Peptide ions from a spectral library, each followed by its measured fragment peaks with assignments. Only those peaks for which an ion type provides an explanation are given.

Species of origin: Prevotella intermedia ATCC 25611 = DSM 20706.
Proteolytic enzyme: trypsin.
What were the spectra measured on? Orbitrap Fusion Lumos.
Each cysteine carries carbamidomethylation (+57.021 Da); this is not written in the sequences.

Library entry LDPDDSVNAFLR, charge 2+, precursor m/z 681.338
mz 120.080 intens 0.47 <imm. F>
mz 175.119 intens 0.43 <y1>
mz 185.092 intens 0.33 <int. DP-CO>
mz 201.123 intens 0.27 <a2>
mz 213.087 intens 0.50 <int. DP>
mz 229.118 intens 0.20 <b2>
mz 288.203 intens 0.15 <y2>
mz 328.114 intens 0.52 <int. DPD>
mz 415.146 intens 0.24 <int. PDDS>
mz 435.271 intens 0.19 <y3>
mz 506.308 intens 0.22 <y4>
mz 558.276 intens 0.14 <y10-H2O 2+>
mz 567.282 intens 0.88 <y10 2+>
mz 620.351 intens 0.76 <y5>
mz 719.419 intens 0.35 <y6>
mz 806.451 intens 0.60 <y7>
mz 921.477 intens 0.84 <y8>
mz 1036.504 intens 1.00 <y9>
mz 1133.555 intens 0.57 <y10>
Chance of being right: 0.99

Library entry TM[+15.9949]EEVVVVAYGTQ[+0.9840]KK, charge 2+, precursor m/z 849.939
mz 129.102 intens 0.32 <y1-H2O>
mz 147.113 intens 0.24 <y1>
mz 185.092 intens 0.25 <b2-CH4SO>
mz 249.091 intens 0.84 <b2>
mz 275.209 intens 0.21 <y2>
mz 277.085 intens 0.19 <int. M[+15.9949]E>
mz 314.135 intens 0.20 <b3-CH4SO>
mz 378.134 intens 0.54 <b3>
mz 406.126 intens 0.23 <int. M[+15.9949]EE>
mz 507.176 intens 0.82 <b4>
mz 562.322 intens 0.23 <y5>
mz 578.249 intens 0.17 <a5>
mz 588.234 intens 0.19 <b5-H2O>
mz 606.245 intens 0.36 <b5>
mz 705.310 intens 0.20 <b6>
mz 796.429 intens 0.54 <y7>
mz 895.500 intens 0.78 <y8>
mz 994.571 intens 1.00 <y9>
mz 1093.638 intens 0.95 <y10>
mz 1192.710 intens 0.32 <y11>
mz 1193.707 intens 0.33 <y11 M+1>
mz 1321.744 intens 0.37 <y12>
mz 1450.785 intens 0.42 <y13>
Chance of being right: 0.85